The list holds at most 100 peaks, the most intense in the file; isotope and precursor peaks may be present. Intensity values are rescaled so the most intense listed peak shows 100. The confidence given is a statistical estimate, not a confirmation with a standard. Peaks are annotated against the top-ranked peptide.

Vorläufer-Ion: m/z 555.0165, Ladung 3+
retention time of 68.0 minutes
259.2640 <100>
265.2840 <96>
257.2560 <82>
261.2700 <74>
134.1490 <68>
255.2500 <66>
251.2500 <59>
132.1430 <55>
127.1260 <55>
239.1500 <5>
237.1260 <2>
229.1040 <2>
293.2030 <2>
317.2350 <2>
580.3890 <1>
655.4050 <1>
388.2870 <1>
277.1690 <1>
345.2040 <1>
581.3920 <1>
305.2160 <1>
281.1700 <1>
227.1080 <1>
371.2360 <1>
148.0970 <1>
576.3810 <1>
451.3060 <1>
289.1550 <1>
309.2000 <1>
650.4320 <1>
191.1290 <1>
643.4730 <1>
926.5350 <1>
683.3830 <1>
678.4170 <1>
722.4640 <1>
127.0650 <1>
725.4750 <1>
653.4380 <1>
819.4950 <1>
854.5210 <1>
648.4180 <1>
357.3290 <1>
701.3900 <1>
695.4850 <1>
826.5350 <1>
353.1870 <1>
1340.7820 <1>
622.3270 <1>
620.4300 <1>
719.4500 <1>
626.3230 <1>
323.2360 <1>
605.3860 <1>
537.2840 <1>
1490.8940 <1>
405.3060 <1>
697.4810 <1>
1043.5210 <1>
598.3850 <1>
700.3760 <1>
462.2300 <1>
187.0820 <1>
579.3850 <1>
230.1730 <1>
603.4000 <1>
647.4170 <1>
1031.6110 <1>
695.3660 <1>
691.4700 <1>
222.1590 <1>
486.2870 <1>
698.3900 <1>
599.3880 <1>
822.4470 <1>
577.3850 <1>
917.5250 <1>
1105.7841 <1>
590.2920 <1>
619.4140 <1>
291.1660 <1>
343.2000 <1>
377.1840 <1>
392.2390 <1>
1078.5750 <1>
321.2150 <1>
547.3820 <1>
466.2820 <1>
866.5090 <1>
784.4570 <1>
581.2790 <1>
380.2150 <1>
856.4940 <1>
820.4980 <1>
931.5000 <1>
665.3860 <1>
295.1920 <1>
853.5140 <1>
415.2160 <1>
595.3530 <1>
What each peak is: y2 +FK(+304.21) 598.39; y3 +G 655.41; y4 +E 784.46; y6 +AA 926.54; cleaved tag 305.22; reporter ion 127.13; reporter ion 132.14; reporter ion 134.15; y2 13C 599.39
Call: (+304.21)-K(+304.21)AAEGFK(+304.21)
Reliability: tentative
Measured neutral mass: 1662.028 Da

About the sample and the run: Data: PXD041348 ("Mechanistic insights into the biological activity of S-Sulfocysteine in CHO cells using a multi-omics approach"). The sample was taken from Cricetulus griseus. Sample details: run type: fraction series; strain: CHO-K1 GS; material: cells; extract: tryptic peptides, high pH reversed-phase fraction; fraction: fraction 4. Digested with trypsin. Acquired on timsTOF Pro.